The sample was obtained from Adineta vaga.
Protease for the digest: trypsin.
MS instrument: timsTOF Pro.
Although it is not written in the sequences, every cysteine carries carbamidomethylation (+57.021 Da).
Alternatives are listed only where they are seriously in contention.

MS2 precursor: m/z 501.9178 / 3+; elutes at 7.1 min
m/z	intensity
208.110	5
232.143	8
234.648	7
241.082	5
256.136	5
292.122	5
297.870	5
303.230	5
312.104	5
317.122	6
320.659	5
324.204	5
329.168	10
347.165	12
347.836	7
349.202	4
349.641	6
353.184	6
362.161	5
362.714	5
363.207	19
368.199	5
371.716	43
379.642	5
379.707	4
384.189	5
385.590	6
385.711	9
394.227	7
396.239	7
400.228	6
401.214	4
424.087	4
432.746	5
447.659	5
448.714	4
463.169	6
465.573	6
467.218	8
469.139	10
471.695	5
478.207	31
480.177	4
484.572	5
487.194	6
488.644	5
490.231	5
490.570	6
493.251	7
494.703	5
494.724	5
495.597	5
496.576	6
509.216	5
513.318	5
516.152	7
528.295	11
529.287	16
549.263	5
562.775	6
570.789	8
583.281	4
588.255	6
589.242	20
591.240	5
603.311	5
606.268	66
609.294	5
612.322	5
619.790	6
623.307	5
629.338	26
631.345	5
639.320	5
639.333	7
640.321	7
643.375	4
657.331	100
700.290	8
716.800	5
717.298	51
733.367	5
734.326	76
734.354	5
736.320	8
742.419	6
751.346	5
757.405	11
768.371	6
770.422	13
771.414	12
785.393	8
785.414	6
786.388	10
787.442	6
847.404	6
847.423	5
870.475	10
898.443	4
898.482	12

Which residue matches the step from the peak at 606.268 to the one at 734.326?
A residue mass of 128.059, that of glutamine (Q), matches the observed gap of 128.058.

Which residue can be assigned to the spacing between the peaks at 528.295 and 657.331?
The gap comes to 129.036. The residue that fits is glutamate (E), residue mass 129.043.

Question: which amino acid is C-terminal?
R (arginine).

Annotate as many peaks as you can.
232.143 -> y2; 256.136 -> b4-NH3 2+; 320.659 -> b5-NH3 2+; 329.168 -> b5 2+; 347.165 -> y3; 385.711 -> b6 2+; 400.228 -> b3; 478.207 -> y4; 528.295 -> b4; 588.255 -> y5-H2O; 589.242 -> y5-NH3; 606.268 -> y5; 629.338 -> a5; 639.320 -> b5-H2O; 657.331 -> b5; 717.298 -> y6-NH3; 734.326 -> y6; 742.419 -> a6; 770.422 -> b6; 847.404 -> y7; 870.475 -> a7; 898.482 -> b7

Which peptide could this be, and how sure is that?
RKDQEIQQMS(fo)GR - probable

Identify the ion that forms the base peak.
The ion b5 gives the peak at m/z 657.331; it corresponds to the first 5 residues (RKDQE), charge 1+.

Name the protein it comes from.
Myosin heavy chain (OKA104_LOCUS16077, A0A818YNE7, Adineta steineri), residues 1917 to 1928 (not unique: other genes encoding it, 11).